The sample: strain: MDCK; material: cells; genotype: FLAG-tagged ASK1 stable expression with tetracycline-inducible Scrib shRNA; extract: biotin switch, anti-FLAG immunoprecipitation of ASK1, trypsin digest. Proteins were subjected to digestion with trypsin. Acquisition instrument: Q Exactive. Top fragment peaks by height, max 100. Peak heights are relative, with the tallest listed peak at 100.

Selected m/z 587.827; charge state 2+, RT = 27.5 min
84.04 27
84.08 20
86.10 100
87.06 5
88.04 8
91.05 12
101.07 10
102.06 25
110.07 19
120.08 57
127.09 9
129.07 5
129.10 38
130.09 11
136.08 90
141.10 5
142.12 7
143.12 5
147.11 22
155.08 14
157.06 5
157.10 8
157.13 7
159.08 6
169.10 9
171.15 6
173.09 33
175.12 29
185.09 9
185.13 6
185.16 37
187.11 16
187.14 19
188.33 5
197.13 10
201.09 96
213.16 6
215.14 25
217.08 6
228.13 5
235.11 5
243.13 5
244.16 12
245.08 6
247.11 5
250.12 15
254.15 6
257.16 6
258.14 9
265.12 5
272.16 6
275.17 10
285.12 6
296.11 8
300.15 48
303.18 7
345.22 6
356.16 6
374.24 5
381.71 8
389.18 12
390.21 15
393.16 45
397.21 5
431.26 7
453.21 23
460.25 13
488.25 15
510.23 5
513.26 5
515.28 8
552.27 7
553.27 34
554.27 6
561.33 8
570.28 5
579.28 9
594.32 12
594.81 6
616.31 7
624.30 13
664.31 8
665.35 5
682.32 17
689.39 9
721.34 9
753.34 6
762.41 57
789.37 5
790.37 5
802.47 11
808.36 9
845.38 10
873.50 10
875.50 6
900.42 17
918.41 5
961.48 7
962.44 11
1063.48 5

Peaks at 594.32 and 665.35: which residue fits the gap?
The separation is 71.03, consistent with alanine (A) at residue mass 71.04.

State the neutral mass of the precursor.
Evaluating 2 × (m/z − 1.00728) gives 1173.639 Da.

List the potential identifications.
AEVIPAYGVQK
Probability: 99%

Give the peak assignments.
147.11 [y1 +K], 275.17 [y2 +Q], 374.24 [y3 +V], 431.26 [y4 +G], 594.32 [y5 +Y], 665.35 [y6 +A], 762.41 [y7 +P], 381.71 [y7++], 875.50 [y8 +I], 201.09 [b2 +AE], 300.15 [b3 +V], 129.10 [y1-H2O], 130.09 [y1-NH3], 257.16 [y2-H2O], 258.14 [y2-NH3], 173.09 [a2], 272.16 [a3], 389.18 [int. PAYG], 488.25 [int. PAYGV], 616.31 [int. PAYGVQ], 84.04 [imm E-H2O], 84.08 [imm K-NH3], 86.10 [imm L/I], 101.07 [imm Q], 102.06 [imm E], 136.08 [imm Y]

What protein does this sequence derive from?
Growth hormone inducible transmembrane protein (GHITM, A0A8C0M0G3), residues 302 to 312.

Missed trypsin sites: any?
Missed sites: 0.

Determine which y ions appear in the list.
y1, y2, y3, y4, y5, y6, y7 and y8.

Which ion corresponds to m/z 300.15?
m/z 300.15 is labelled b3, which refers to the first 3 residues (AEV), charge 1+.